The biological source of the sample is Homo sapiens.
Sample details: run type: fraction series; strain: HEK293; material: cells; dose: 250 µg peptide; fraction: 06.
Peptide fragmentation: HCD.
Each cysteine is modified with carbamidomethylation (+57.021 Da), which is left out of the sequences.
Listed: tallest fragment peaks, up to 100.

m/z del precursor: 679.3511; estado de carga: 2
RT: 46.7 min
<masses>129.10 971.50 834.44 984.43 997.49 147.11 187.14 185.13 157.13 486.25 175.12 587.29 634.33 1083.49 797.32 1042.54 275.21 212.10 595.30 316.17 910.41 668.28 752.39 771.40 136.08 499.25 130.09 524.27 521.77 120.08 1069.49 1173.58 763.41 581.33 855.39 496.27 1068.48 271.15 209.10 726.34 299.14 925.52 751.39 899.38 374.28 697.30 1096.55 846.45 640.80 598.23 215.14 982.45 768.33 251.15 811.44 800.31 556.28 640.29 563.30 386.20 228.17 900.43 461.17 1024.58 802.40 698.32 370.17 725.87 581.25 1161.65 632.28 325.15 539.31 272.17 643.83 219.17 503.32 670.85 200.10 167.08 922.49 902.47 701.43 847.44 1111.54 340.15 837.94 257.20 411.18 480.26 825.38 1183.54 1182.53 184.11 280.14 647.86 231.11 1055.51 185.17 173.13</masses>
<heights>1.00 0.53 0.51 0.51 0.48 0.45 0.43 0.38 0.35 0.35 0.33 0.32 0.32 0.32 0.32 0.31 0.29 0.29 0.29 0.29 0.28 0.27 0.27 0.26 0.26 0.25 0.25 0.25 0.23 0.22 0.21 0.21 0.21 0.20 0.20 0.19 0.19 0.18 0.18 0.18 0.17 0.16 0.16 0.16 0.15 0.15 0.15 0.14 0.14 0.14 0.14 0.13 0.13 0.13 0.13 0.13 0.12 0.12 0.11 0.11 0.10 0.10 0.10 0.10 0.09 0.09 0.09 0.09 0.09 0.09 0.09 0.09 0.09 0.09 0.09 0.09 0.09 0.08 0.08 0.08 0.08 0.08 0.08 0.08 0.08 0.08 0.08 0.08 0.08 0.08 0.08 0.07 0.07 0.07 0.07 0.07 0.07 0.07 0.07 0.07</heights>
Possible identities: {"ALMAHAMEEVKK": 0.99}
Chemical formula: C58H100N16O17S2
Calculated monoisotopic mass: 1356.6894 Da
Precursor mass error: -1.3 ppm
Protein: KH domain-containing, RNA-binding, signal transduction-associated protein 1 (KHDRBS1, Q07666)
Protein positions: 242-253
Species: Homo sapiens
Measured neutral mass: 1356.688 Da
Residues the ladder does not order: none
Annotation:
ion	m/z
y1-H2O	129.10
y1-NH3	130.09
y1	147.11
a2	157.13
b2	185.13
y2-H2O	257.20
y2	275.21
internal AHA	280.14
b3	316.17
internal MAH	340.15
y3	374.28
internal MAHA	411.18
internal AMEE	461.17
y8^2	486.25
a5	496.27
y4	503.32
y9^2	521.77
b5	524.27
y10^2	587.29
b6	595.30
y11^2	643.83
b7	726.34
y6	763.41
y7	834.44
b8	855.39
y8	971.50
b9	984.43
y9	1042.54
a10	1055.51
b10	1083.49
y10	1173.58